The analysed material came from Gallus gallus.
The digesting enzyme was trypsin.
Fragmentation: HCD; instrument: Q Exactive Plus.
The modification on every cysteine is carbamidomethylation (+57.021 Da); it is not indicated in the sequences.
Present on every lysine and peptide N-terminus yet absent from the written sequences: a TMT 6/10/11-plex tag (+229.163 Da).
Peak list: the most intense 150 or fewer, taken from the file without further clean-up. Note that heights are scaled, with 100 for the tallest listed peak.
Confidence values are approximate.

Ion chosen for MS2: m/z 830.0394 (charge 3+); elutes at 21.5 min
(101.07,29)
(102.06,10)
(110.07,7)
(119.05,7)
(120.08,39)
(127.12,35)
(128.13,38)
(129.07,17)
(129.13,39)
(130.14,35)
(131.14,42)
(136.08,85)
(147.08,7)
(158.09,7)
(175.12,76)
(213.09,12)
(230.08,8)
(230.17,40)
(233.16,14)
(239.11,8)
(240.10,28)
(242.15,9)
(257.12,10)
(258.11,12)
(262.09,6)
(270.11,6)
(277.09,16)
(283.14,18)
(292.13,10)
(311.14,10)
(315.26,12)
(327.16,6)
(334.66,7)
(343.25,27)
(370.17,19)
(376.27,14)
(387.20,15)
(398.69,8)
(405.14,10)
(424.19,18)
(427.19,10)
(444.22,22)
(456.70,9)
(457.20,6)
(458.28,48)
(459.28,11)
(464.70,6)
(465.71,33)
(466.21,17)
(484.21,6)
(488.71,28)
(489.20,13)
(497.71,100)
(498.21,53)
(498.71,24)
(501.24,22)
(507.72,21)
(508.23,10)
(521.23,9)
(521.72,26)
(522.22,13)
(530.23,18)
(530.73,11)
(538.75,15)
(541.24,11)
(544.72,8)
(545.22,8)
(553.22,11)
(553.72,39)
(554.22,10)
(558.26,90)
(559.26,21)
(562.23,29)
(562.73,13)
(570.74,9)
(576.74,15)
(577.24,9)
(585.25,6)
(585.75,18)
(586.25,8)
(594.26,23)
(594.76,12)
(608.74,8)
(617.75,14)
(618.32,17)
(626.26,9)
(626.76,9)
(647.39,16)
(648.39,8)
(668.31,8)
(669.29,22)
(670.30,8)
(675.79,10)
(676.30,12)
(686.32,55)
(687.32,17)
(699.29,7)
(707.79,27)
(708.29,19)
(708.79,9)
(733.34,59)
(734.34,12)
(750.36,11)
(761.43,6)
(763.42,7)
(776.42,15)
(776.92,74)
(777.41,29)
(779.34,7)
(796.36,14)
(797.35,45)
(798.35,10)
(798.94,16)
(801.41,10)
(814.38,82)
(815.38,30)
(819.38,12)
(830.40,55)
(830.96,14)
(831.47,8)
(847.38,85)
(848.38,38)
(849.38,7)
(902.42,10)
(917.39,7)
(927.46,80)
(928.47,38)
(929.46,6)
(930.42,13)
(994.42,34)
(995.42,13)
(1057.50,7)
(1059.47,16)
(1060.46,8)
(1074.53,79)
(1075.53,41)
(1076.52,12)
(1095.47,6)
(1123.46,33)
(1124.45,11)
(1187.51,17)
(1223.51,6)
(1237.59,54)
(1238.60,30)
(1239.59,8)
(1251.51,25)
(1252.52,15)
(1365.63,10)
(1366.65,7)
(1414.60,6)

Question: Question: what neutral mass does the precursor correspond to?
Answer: Result 2487.096 Da; calc: (m/z − 1.00728) × 3.

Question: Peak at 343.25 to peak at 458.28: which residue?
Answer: It works out to 115.03, which fits aspartate (D) (residue mass 115.03).

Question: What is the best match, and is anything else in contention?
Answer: IDCDNM(+15.99)EQYFIQQGGGPDR - very strong

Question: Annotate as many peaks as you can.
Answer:
ion	m/z
imm(Q)	101.07
imm(E)	102.06
imm(F)	120.08
tag reporter	127.12
tag reporter	128.13
tag reporter	129.13
tag reporter	130.14
tag reporter	131.14
imm(Y)	136.08
y1-NH3	158.09
y1	175.12
int. PD	213.09
int. DN	230.08
tag ion	230.17
int. EQ-H2O	240.10
int. IQ	242.15
int. QQ	257.12
int. EQ	258.11
int. NM(+15.99)	262.09
int. GPD	270.11
int. M(+15.99)E	277.09
int. YF-CO	283.14
int. QY	292.13
int. YF	311.14
a1	315.26
y7-H2O^2	334.66
b1	343.25
y3-NH3	370.17
y3	387.20
y8-H2O^2	398.69
int. M(+15.99)EQ	405.14
y4-NH3	427.19
y4	444.22
b2	458.28
b2 iso1	459.28
y5-NH3	484.21
y5	501.24
y6-NH3	541.24
y6	558.26
y6 iso1	559.26
y7-H2O	668.31
y7-NH3	669.29
y7-NH3 iso1	670.30
y7	686.32
y7 iso1	687.32
b4	733.34
b4 iso1	734.34
y8-H2O	796.36
y8-NH3	797.35
y8	814.38
y8 iso1	815.38
a5	819.38
b5	847.38
b5 iso1	848.38
b5 iso2	849.38
y9	927.46
y9 iso1	928.47
b6-CH4SO	930.42
b6	994.42
b6 iso1	995.42
y10-NH3	1057.50
y10	1074.53
y10 iso1	1075.53
b7	1123.46
b8-CH4SO	1187.51
y11	1237.59
y11 iso1	1238.60
y11 iso2	1239.59
b8	1251.51
b8 iso1	1252.52